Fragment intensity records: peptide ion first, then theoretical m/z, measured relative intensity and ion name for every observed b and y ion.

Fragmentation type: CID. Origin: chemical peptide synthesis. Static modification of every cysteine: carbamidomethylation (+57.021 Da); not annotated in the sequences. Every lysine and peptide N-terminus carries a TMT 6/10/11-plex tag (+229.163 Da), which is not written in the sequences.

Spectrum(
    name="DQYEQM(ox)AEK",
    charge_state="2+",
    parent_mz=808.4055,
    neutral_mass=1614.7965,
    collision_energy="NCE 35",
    MZ=[345.197, 362.199, 376.276, 473.256, 490.750, 505.318, 572.281, 576.355, 636.319, 723.391, 765.362, 851.449, 893.420, 980.492, 1040.456, 1111.493, 1143.555, 1240.535, 1271.614],
    rel=[63, 1, 66, 45, 4, 27, 1, 43, 24, 23, 100, 29, 46, 32, 13, 20, 12, 54, 50],
    annotation=["b1", "y4^2", "y1", "b2", "y6^2", "y2", "y7^2", "y3", "b3", "y4", "b4", "y5", "b5", "y6", "b6", "b7", "y7", "b8", "y8"]
)

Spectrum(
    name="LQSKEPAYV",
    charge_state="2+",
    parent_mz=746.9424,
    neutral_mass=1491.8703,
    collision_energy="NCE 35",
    MZ=[281.150, 343.254, 449.239, 458.305, 471.313, 522.826, 558.345, 571.353, 575.819, 606.871, 688.403, 915.603, 935.540, 1022.572, 1044.645, 1150.631, 1212.735],
    rel=[2, 9, 5, 9, 8, 64, 5, 13, 1, 44, 100, 4, 4, 8, 17, 10, 1],
    annotation=["y2", "b1", "y4", "b4^2", "b2", "b5^2", "b3", "b6^2", "y8^2", "b7^2", "b8^2", "b4", "y6", "y7", "b5", "y8", "b7"]
)